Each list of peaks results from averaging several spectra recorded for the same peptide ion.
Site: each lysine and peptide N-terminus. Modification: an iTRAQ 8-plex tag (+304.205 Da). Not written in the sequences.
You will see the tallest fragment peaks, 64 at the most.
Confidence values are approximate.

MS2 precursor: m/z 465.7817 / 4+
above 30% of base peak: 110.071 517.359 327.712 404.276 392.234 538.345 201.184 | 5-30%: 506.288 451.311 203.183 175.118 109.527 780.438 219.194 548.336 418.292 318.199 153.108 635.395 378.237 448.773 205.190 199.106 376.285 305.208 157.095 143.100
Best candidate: VLHELDTLPSK
Confidence: 99%
Molecular formula: C70[13C]14H142N20[15N]2O24
Calculated mass: 1859.0978 Da
Backbone bonds with an ion: 9 of 10
From protein: Glutamate decarboxylase 2 (GAD2, Q42472)
Position in protein: 439-449
Order taken from the database: T7-L8
Explained peaks:
- imm(H), 110.071
- b2, 517.359
- b3 2+, 327.712
- b1, 404.276
- b4 2+, 392.234
- y2, 538.345
- b6 2+, 506.288
- y1, 451.311
- y3 2+, 318.199
- y3, 635.395
- b5 2+, 448.773
- a1, 376.285
- whole tag, 305.208

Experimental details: Organism: Arabidopsis thaliana. Fragmentation = HCD.